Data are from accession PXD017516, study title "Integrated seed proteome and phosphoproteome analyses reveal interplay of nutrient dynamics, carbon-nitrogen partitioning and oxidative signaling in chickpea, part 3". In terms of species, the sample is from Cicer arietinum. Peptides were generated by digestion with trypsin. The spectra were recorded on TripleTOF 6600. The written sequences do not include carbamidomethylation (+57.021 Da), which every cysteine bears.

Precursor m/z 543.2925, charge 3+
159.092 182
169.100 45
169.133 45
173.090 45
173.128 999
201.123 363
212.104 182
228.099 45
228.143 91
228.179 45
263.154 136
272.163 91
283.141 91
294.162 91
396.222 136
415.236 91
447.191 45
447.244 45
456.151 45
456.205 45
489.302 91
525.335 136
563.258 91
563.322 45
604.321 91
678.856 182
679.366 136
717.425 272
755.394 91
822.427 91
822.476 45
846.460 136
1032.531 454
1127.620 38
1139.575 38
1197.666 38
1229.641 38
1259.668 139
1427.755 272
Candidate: SLAPNIWELDDVKK - secure
Theoretical neutral mass: 1626.8617 Da | Precursor error: -3.7 ppm | Intensity explained: 71% | Bonds covered: 8 of 13 | Protein: DNA replication licensing factor MCM4 (LOC101490846, A0A1S2YNG5) | Location: 436-449 | Protein's organism: Cicer arietinum | Residues whose order the peaks leave open: S1-L2, N5-I6, D11-K14
Marked peaks:
y4 489.302
y5 604.321
y6 717.425
y7 846.460
y8 1032.531
y10 1259.668
y11++ 678.856
y12 1427.755
b2 201.123
b3 272.163
b10 1139.575
y9-H2O 1127.620
a2 173.128
internal-PN 212.104
internal-APN 283.141
internal-LAPN 396.222
imm W 159.092